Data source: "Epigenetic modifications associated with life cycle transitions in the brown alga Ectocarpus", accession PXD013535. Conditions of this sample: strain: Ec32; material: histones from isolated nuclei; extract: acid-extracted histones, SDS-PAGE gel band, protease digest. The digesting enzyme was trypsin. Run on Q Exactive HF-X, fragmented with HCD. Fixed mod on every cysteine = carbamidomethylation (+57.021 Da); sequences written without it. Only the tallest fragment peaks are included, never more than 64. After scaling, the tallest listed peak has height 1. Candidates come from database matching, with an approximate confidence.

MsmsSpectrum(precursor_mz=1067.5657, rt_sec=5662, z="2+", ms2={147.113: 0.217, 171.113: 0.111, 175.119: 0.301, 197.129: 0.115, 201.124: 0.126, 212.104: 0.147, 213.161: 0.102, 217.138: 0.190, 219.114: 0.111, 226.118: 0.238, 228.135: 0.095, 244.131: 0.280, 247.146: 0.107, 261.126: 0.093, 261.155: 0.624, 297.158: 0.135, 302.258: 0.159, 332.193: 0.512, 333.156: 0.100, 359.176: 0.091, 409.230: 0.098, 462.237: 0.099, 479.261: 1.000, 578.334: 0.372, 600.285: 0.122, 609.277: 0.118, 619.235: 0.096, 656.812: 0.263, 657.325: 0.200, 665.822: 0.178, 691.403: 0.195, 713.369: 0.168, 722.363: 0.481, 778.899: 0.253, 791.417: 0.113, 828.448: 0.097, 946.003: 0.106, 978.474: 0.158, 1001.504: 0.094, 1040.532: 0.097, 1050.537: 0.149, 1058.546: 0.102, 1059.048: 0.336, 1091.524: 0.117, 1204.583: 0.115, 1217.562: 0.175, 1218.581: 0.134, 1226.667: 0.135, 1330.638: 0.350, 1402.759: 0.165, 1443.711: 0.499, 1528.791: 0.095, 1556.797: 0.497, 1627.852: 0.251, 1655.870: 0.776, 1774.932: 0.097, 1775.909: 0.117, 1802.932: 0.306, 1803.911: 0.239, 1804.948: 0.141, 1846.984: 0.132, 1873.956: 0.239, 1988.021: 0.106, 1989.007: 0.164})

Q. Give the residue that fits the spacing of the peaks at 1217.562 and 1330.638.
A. With a residue mass of 113.084, leucine or isoleucine (L/I) matches the gap of 113.076.

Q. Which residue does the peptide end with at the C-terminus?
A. That is lysine (K).

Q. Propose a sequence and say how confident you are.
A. MLNEDELRESILLVFANK (confident, 99%)

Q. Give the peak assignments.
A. 147.113 y1, 201.124 SI internal, 213.161 LV internal, 217.138 a2, 219.114 FA internal, 228.135 LN internal, 244.131 y2-NH3, 247.146 VF internal, 261.155 y2, 332.193 y3, 333.156 FAN internal, 359.176 b3, 462.237 y4-NH3, 479.261 y4, 578.334 y5, 609.277 b10²⁺, 656.812 b11-H2O²⁺, 665.822 b11²⁺, 691.403 y6, 713.369 b12-H2O²⁺, 722.363 b12²⁺, 778.899 b13²⁺, 828.448 b14²⁺, 1058.546 parent-H2O²⁺, 1059.048 parent-NH3²⁺, 1217.562 b10, 1330.638 b11, 1443.711 b12, 1556.797 b13, 1655.870 b14, 1774.932 a15, 1802.932 b15, 1873.956 b16, 1988.021 b17

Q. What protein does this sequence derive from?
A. ADP-ribosylation factor (Arf1, D7FGX4), residues 110 to 127.